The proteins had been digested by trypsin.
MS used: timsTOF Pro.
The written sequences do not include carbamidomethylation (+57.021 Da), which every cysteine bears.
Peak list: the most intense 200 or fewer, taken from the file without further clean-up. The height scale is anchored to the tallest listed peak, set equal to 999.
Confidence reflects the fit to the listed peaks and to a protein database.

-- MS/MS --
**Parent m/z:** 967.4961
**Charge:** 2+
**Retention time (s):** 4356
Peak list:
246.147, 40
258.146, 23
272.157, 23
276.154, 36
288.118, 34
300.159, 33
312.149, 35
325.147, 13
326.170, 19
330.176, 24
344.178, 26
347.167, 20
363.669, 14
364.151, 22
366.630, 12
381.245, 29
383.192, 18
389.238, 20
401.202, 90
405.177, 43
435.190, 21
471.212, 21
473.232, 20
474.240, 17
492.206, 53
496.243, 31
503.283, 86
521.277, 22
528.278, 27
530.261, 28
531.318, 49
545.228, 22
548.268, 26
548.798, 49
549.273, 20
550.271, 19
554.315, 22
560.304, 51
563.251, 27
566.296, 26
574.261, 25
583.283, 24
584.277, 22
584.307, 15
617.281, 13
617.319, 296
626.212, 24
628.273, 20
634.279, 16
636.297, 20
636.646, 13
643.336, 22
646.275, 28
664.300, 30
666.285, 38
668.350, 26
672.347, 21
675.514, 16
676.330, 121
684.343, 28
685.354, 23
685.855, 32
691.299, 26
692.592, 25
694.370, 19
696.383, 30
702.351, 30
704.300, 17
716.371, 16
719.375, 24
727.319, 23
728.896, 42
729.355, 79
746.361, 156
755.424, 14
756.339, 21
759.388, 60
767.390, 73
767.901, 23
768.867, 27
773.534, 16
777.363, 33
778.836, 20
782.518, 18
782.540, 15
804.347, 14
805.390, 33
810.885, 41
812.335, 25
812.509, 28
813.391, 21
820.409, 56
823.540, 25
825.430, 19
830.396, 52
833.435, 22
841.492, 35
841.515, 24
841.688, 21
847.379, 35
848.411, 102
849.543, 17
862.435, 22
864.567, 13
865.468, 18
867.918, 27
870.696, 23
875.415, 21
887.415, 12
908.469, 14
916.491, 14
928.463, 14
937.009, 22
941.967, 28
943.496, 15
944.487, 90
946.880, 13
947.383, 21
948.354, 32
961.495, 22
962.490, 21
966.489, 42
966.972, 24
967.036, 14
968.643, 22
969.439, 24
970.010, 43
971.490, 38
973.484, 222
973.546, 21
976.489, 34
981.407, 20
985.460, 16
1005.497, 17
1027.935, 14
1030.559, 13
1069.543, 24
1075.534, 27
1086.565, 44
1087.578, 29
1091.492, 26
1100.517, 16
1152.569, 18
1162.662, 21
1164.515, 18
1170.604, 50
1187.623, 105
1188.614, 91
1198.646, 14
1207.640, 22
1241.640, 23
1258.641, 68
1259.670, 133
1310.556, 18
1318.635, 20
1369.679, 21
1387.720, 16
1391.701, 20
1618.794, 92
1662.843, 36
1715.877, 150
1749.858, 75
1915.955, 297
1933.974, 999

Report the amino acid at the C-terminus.
The residue is lysine (K).

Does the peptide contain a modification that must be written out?
No, nothing to report.

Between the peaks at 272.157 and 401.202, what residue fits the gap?
Measured gap 129.045 versus residue mass 129.043: a match to glutamate (E).

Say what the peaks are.
- 276.154: y2
- 389.238: y3
- 503.283: y4
- 560.304: y5
- 617.319: y6
- 746.361: y7
- 973.484: y9
- 1086.565: y10
- 1187.623: y11
- 1258.641: y12
- 767.390: y14++
- 1662.843: y15
- 1749.858: y16
- 875.415: y16++
- 272.157: b3
- 401.202: b4
- 548.268: b5
- 676.330: b6
- 848.411: b8
- 961.495: b9
- 1075.534: b10
- 258.146: y2-H2O
- 1069.543: y10-NH3
- 1241.640: y12-NH3
- 1369.679: y13-NH3
- 383.192: b4-H2O
- 530.261: b5-H2O
- 729.355: b7-H2O
- 830.396: b8-H2O
- 943.496: b9-H2O
- 944.487: b9-NH3
- 1170.604: b11-H2O
- 820.409: a8
- 1933.974: prec
- 347.167: internal FQA
- 364.151: internal SEF
- 405.177: internal EFQ
- 492.206: internal SEFQ
- 1087.578: y10 iso1

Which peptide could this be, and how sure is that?
ALSEFQATLNLEGGNLEK
ID confidence: near certain

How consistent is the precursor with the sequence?
Theory gives m/z 967.4969; the error is then -0.8 ppm.

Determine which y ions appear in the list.
y2, y3, y4, y5, y6, y7, y9, y10, y11, y12, y14, y15 and y16.

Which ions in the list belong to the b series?
b3, b4, b5, b6, b8, b9 and b10.